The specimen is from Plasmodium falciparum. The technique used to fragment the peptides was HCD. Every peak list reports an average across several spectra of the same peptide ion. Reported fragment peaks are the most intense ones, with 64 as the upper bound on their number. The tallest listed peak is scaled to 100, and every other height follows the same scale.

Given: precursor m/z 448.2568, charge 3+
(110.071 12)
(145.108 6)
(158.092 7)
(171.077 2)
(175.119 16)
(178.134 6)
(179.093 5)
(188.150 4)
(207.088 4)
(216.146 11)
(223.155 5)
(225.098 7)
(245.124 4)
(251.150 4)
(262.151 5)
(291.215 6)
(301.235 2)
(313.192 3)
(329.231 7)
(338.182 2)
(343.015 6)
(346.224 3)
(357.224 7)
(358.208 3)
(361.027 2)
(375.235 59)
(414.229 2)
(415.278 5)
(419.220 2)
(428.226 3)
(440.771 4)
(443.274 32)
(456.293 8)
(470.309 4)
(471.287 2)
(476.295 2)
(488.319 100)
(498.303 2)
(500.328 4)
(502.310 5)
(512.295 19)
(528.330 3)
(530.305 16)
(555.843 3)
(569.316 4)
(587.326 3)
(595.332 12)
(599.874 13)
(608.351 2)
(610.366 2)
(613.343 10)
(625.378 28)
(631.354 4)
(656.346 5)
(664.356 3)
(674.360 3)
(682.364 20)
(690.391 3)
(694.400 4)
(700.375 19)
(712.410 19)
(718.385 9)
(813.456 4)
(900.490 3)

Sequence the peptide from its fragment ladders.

The uncharged mass of the precursor at m/z 448.2568 (3+) is 1341.749 Da.

With water plus a proton (19.018) as the starting point, the y ladder from the C-terminus reads:
y1 175.119: +156.101 = R
y2 262.151: +87.032 = S
y3 375.235: +113.084 = L/I
y4 488.319: +113.084 = L/I
y5 625.378: +137.059 = H
y6 712.410: +87.032 = S
y7 813.456: +101.046 = T
y8 900.490: +87.034 = S
Whole peptide (MH+) minus the last y ion: 442.27 = a gap, left open

b-ion ladder, read starting at the N-terminus, from a single proton (1.007):
b1 216.146: +215.139 = A with the terminal +144.10
b2 329.231: +113.085 = L/I
b3 443.274: +114.043 = N
b4 530.305: +87.031 = S
b5 631.354: +101.049 = T
b6 718.385: +87.031 = S

The peptide matched here is [iTRAQ4plex]-AINSTSHIISR; its mass is calculated as 1341.749 Da. The masses do not tell L from I, so that choice is not read from the ladders.

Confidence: confident
Fragment annotation: 110.071 is H immonium | 145.108 is tag ion | 158.092 is y1-NH3+ | 175.119 is y1+ | 188.150 is a1+ | 207.088 is int(SH-H2O) | 216.146 is b1+ | 223.155 is int(HI-CO) | 225.098 is int(SH) | 245.124 is y2-NH3+ | 251.150 is int(HI) | 262.151 is y2+ | 301.235 is a2+ | 313.192 is y5++ | 329.231 is b2+ | 338.182 is int(SHI) | 357.224 is y3-H2O+ | 358.208 is y3-NH3+ | 375.235 is y3+ | 415.278 is a3+ | 419.220 is b7-H2O++ | 428.226 is b7++ | 443.274 is b3+ | 470.309 is y4-H2O+ | 488.319 is y4+ | 502.310 is a4+ | 512.295 is b4-H2O+ | 530.305 is b4+ | 608.351 is y5-NH3+ | 613.343 is b5-H2O+ | 625.378 is y5+ | 631.354 is b5+ | 690.391 is a6+ | 694.400 is y6-H2O+ | 700.375 is b6-H2O+ | 712.410 is y6+ | 718.385 is b6+ | 813.456 is y7+ | 900.490 is y8+